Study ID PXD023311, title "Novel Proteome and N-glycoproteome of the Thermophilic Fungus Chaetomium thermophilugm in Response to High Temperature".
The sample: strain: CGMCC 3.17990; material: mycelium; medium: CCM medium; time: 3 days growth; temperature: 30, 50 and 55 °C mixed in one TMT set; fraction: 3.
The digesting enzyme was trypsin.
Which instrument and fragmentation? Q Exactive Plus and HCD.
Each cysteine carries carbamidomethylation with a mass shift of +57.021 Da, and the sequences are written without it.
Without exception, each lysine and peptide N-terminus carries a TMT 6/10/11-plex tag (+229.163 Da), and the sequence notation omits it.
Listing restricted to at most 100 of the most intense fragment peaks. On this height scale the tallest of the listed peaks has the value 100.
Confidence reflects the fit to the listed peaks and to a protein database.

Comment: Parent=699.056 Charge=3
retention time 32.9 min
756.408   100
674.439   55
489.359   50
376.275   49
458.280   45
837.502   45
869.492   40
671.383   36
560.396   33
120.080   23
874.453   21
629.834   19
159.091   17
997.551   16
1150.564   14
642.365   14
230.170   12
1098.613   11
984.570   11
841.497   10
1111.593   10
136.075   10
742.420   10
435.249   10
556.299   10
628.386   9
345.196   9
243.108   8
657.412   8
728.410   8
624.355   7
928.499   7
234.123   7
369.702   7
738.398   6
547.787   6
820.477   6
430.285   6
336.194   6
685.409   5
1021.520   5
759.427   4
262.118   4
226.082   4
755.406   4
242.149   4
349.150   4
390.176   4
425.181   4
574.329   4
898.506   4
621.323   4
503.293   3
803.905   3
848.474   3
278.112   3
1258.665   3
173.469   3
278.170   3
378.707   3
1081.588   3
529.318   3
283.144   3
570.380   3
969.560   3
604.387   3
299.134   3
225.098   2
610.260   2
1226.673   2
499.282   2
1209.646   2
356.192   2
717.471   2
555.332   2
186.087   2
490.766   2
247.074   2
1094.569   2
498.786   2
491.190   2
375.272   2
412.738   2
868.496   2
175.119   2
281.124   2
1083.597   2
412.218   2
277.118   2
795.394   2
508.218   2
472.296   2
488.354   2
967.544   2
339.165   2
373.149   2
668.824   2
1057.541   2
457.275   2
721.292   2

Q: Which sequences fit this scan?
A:
1. DIPSNIQNFYNALK 99%

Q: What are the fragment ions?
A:
- 376.28: y1
- 489.36: y2
- 560.40: y3
- 674.44: y4
- 837.50: y5
- 984.57: y6
- 1098.61: y7
- 1226.67: y8
- 345.20: b1
- 458.28: b2
- 555.33: b3
- 642.37: b4
- 756.41: b5
- 869.49: b6
- 997.55: b7
- 1111.59: b8
- 1258.67: b9
- 657.41: y4-17
- 820.48: y5-17
- 967.54: y6-17
- 1081.59: y7-17
- 1209.65: y8-17
- 624.36: b4-18
- 738.40: b5-18
- 1094.57: b8-17
- 430.29: a2
- 728.41: a5
- 841.50: a6
- 969.56: a7
- 1083.60: a8
- 186.09: internal NA
- 234.12: internal NF-28
- 242.15: internal IQ
- 243.11: internal QN
- 262.12: internal NF
- 278.11: internal YN
- 281.12: internal PSN-18
- 299.13: internal PSN
- 349.15: internal YNA
- 356.19: internal NIQ
- 390.18: internal QNF
- 412.22: internal IPSN
- 425.18: internal NFY
- 120.08: F immonium
- 136.08: Y immonium
- 230.17: tag ion

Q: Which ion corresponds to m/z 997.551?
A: m/z: 997.551 | Ion: b7 | Description: the first 7 residues (DIPSNIQ), charge 1+